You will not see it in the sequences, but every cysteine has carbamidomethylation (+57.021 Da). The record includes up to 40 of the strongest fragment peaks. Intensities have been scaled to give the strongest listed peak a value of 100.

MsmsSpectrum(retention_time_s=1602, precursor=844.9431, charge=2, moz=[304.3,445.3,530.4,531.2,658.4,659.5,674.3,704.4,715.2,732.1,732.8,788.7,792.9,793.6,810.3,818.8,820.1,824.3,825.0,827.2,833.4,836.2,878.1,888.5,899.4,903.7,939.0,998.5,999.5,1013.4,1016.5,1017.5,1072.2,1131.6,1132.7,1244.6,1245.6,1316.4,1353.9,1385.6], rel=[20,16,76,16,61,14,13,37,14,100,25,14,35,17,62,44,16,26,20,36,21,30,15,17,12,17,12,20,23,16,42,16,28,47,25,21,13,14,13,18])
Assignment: IIFALDQTEKPEER
Confidence: almost certain
PTMs: none
Calculated mass: 1687.8781 Da
Backbone bonds with an ion: 9 of 13
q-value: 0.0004
Residues whose order the peaks leave open: F3-A4, T8-E9, P11-E12, E13-R14
Identified fragments: y(2) (304.3) | b(4) (445.3) | y(4) (530.4) | y(4) M+1 (531.2) | y(5) (658.4) | y(5) M+1 (659.5) | y(12)^2 (732.1) | y(13)^2 (788.7) | parent-H2O^2 (836.2) | y(7) (888.5) | y(8)-H2O (998.5) | y(8)-NH3 (999.5) | y(8) (1016.5) | y(8) M+1 (1017.5) | y(9) (1131.6) | y(9) M+1 (1132.7) | y(10) (1244.6) | y(10) M+1 (1245.6)

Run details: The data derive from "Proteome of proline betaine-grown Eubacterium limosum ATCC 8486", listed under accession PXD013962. The material is from Eubacterium limosum. Sample conditions: strain: ATCC 8486; material: cells; medium: defined medium with 50 mM proline betaine; treatment: growth substrate proline betaine. The enzyme used for digestion was trypsin. Data acquired on Orbitrap Fusion. Low-resolution MS/MS; allow 0.5 m/z on fragment masses.